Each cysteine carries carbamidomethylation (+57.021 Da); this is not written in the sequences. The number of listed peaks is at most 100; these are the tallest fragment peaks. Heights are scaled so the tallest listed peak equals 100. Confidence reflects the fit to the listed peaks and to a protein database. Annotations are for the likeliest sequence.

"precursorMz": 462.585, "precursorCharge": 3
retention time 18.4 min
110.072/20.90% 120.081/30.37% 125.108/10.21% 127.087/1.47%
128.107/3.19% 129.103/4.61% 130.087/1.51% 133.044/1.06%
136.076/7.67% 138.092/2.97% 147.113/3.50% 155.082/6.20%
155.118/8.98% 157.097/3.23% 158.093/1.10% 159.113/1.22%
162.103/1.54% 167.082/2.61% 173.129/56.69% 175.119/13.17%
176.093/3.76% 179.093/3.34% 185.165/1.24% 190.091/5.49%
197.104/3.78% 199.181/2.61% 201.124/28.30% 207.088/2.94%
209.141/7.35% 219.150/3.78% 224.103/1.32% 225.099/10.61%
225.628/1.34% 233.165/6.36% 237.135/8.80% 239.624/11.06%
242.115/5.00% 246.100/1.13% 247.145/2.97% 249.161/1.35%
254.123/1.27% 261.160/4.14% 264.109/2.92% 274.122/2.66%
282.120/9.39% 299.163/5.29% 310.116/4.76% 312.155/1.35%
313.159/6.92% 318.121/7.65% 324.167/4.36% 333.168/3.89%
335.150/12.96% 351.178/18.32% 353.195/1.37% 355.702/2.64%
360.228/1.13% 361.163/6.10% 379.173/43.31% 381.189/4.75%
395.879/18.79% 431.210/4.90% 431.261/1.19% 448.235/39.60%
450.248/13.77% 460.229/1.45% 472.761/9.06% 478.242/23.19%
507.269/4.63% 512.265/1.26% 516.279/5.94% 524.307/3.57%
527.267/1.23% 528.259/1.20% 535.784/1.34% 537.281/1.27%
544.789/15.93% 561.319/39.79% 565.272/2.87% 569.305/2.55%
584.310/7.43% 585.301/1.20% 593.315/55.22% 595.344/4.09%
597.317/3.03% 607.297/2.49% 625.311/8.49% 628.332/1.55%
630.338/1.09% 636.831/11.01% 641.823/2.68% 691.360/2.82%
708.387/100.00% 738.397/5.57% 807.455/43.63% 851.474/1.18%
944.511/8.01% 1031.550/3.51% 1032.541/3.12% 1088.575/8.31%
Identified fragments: [(175.119, "y(1)"), (335.150, "y(2)"), (448.235, "y(3)"), (561.319, "y(4)"), (708.387, "y(5)"), (807.455, "y(6)"), (944.511, "y(7)"), (472.761, "y(7) 2+"), (1031.550, "y(8)"), (516.279, "y(8) 2+"), (1088.575, "y(9)"), (544.789, "y(9) 2+"), (593.315, "y(10) 2+"), (395.879, "y(10) 3+"), (636.831, "y(11) 2+"), (201.124, "b(2)"), (158.093, "y(1)-NH3"), (318.121, "y(2)-NH3"), (431.210, "y(3)-NH3"), (691.360, "y(5)-NH3"), (507.269, "y(8)-H2O 2+"), (535.784, "y(9)-H2O 2+"), (584.310, "y(10)-H2O 2+"), (597.317, "b(11)-H2O 2+"), (173.129, "a(2)"), (127.087, "internal PG-CO"), (155.082, "internal PG"), (197.104, "internal SH-CO"), (207.088, "internal SH-H2O"), (209.141, "internal HV-CO"), (219.150, "internal VF-CO"), (224.103, "internal SPG-H2O"), (225.099, "internal SH"), (233.165, "internal FI-CO"), (237.135, "internal HV"), (242.115, "internal SPG"), (247.145, "internal VF"), (261.160, "internal FI"), (264.109, "internal GSH-H2O"), (274.122, "internal LC"), (282.120, "internal GSH"), (324.167, "internal SHV"), (360.228, "internal VFI"), (379.173, "internal PGSH"), (381.189, "internal GSHV"), (478.242, "internal PGSHV"), (625.311, "internal PGSHVF"), (110.072, "immonium H"), (120.081, "immonium F"), (133.044, "immonium C(cam)")]
Sequence: LSPGSHVFILCR
Posterior probability: 0.99
PTMs: only the fixed ones | Matched intensity: 79% | Cleavages seen: 11 of 11 | Source protein: Secreted ookinete protein, putative (PF3D7_0513700, A0A5K1K8W5) | Organism: Plasmodium falciparum | Residues whose order the peaks leave open: none

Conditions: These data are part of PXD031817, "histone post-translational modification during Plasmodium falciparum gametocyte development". organism=Plasmodium falciparum 3D7. Peptides were generated by digestion with trypsin. Mass spectrometer used: Q Exactive Plus.